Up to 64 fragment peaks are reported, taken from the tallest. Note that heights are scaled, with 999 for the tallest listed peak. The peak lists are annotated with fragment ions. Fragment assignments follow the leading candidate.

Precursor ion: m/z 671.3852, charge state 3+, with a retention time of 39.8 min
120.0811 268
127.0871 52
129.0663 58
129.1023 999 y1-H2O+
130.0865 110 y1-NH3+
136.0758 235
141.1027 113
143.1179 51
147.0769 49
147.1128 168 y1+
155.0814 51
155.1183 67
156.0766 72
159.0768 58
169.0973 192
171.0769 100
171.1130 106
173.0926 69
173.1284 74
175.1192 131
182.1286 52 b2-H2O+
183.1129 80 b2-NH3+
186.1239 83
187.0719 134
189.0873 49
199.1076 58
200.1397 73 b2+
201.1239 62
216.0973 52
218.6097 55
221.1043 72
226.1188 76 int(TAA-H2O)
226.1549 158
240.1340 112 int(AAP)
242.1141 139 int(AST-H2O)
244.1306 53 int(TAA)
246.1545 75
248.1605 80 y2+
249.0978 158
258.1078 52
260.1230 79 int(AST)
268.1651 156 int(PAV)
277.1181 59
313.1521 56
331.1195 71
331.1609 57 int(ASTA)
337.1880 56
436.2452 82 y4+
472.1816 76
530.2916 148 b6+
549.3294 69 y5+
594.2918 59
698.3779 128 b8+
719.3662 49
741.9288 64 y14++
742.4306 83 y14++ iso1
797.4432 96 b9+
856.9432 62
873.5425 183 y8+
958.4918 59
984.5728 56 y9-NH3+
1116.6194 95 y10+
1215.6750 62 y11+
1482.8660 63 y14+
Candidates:
1) KASTAAPAVVDQPKVLSTTK | 99%
Mods: none
Chemical formula: C88H154N24O29
Precursor error: +1.2 ppm
Matched intensity: 50%
Backbone bonds with an ion: 10 of 19
Precursor neutral mass: 2011.134 Da

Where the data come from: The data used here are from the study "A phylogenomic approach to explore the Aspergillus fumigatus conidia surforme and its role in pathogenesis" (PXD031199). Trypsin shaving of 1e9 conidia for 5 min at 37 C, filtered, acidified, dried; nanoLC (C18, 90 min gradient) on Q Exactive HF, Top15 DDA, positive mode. Recorded for this sample: material: conidial surface peptides (trypsin shaving); medium: potato dextrose agar. Protease: trypsin. Data were collected on Q Exactive HF.